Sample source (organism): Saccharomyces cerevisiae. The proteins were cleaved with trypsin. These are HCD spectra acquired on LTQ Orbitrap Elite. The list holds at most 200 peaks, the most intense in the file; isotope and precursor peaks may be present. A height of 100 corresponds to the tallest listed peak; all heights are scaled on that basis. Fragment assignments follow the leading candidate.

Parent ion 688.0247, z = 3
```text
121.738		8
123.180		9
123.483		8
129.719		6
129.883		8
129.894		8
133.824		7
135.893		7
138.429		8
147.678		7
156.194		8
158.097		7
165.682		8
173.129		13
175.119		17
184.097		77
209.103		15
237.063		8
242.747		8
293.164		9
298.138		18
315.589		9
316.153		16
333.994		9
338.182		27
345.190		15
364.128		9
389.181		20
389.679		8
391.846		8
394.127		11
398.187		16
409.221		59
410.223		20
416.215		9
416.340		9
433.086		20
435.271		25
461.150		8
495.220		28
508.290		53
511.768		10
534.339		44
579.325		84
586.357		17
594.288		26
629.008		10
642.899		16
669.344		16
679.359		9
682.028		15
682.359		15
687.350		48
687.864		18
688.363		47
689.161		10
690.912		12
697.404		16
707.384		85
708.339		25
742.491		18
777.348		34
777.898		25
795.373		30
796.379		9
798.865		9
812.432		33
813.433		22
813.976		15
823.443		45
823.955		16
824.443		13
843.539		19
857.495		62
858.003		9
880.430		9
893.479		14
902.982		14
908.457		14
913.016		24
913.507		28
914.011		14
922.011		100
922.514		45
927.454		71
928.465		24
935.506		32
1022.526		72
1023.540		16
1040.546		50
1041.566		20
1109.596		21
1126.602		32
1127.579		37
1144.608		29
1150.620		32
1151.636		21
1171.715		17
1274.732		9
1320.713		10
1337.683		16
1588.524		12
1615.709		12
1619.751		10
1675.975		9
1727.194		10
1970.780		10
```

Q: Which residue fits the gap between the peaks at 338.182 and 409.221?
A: Between the peaks lies a gap of 71.039, matching alanine (A), for which the residue mass is 71.037.

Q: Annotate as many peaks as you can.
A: [(175.119, "y1+ +R"), (338.182, "y2+ +Y"), (409.221, "y3+ +A"), (508.290, "y4+ +V"), (579.325, "y5+ +A"), (707.384, "y6+ +Q"), (935.506, "y7+ +K[Succinyl]"), (1022.526, "y8+ +S"), (511.768, "y8++"), (209.103, "b2+ +HA"), (435.271, "b4+ +LI"), (534.339, "b5+ +V"), (697.404, "b6+ +Y"), (812.432, "b7+ +D"), (927.454, "b8+ +D"), (1040.546, "b9+ +L"), (1127.579, "b10+ +S"), (777.898, "b13++ +K[Succinyl]QA"), (1337.683, "b11-H2O+"), (669.344, "b11-H2O++"), (682.028, "precursor-H2O+++"), (298.138, "int DLS-H2O"), (316.153, "int DLS"), (394.127, "int YDD"), (410.223, "y3+ M+1"), (682.359, "precursor-H2O+++ M+1"), (813.433, "b7+ M+1"), (928.465, "b8+ M+1")]

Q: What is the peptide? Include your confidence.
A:
* HALIVYDDLSK[Succinyl]QAVAYR - 0.99